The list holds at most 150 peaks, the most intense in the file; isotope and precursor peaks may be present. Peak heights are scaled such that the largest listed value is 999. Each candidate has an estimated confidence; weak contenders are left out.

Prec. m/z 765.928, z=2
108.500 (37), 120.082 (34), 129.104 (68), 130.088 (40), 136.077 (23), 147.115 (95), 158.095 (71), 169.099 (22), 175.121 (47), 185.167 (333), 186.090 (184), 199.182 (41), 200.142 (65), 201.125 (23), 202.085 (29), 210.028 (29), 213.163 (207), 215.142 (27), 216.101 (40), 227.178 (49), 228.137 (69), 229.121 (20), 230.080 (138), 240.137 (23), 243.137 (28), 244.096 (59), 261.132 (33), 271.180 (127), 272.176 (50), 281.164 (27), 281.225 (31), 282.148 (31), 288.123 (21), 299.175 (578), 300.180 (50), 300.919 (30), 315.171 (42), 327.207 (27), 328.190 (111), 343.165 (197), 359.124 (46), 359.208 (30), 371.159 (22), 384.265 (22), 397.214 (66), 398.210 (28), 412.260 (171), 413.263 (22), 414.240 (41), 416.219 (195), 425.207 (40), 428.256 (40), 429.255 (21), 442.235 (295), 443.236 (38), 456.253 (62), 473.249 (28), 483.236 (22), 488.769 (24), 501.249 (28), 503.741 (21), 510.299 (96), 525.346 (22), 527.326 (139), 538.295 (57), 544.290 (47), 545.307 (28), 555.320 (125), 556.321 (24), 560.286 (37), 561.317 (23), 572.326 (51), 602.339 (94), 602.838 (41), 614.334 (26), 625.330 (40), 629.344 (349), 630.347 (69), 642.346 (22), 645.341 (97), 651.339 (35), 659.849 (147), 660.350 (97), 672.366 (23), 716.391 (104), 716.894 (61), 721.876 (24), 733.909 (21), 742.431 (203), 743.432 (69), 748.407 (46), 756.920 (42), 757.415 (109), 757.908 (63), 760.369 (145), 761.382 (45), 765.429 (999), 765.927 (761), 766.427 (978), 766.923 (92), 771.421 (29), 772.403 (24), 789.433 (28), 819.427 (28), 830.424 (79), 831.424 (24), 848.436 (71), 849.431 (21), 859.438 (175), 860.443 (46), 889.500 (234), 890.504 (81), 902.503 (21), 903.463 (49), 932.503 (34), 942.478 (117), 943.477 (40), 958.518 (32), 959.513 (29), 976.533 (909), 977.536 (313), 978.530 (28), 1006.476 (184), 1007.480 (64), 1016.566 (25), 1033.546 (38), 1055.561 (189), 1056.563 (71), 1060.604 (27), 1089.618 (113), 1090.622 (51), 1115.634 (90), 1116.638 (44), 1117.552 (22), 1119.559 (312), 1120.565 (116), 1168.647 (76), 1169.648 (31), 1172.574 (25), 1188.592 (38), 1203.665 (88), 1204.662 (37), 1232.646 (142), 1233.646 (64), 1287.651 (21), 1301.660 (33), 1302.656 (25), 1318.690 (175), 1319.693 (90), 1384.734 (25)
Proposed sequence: VLDNISFIGRPGDK
Confidence in the match: high, 99%
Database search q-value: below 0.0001; From protein: ATP-binding cassette domain-containing protein (KII88_06350, A0AB35G047); Protein positions: 334-347; Taxon: Leuconostoc gelidum
Identified fragments: 120.082 F immonium; 129.104 y1-H2O; 130.088 y1-NH3; 147.115 y1; 185.167 a2; 200.142 internal NI-CO; 201.125 internal IS; 202.085 internal DN-CO; 213.163 b2; 228.137 internal NI; 229.121 internal LD; 230.080 internal DN; 315.171 internal NIS; 328.190 b3; 343.165 internal LDN; 398.210 y4-H2O; 414.240 a4; 416.219 y4; 425.207 b4-NH3; 442.235 b4; 443.236 b4 isotope; 456.253 internal LDNI; 488.769 y9++; 527.326 a5; 538.295 b5-NH3; 545.307 y10++; 555.320 b5; 556.321 b5 isotope; 572.326 y5; 602.339 y11++; 602.838 y11++ isotope; 625.330 b6-NH3; 629.344 y6; 630.347 y6 isotope; 651.339 y12-NH3++; 659.849 y12++; 660.350 y12++ isotope; 716.391 y13++; 716.894 y13++ isotope; 742.431 y7; 743.432 y7 isotope; 756.920 p-H2O++; 757.415 p-NH3++; 765.927 p++; 766.427 p++ isotope; 766.923 p++ 2nd isotope; 771.421 b7-H2O; 772.403 b7-NH3; 889.500 y8; 890.504 y8 isotope; 902.503 b8; 958.518 y9-H2O; 976.533 y9; 977.536 y9 isotope; 1089.618 y10; 1090.622 y10 isotope; 1115.634 b10; 1116.638 b10 isotope; 1203.665 y11; 1204.662 y11 isotope; 1301.660 y12-NH3; 1302.656 y12-NH3 isotope; 1318.690 y12; 1319.693 y12 isotope; 1384.734 b13

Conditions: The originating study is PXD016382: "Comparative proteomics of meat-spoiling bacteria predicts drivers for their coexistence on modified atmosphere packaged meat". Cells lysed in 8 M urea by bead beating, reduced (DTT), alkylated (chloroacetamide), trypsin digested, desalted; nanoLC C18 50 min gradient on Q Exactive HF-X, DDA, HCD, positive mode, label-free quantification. Recorded for this sample: material: bacterial cells; medium: meat simulation medium; time: exponential growth phase. Cleavage enzyme: trypsin. The fragmentation method was HCD, and the measurements were made on Q Exactive HF-X.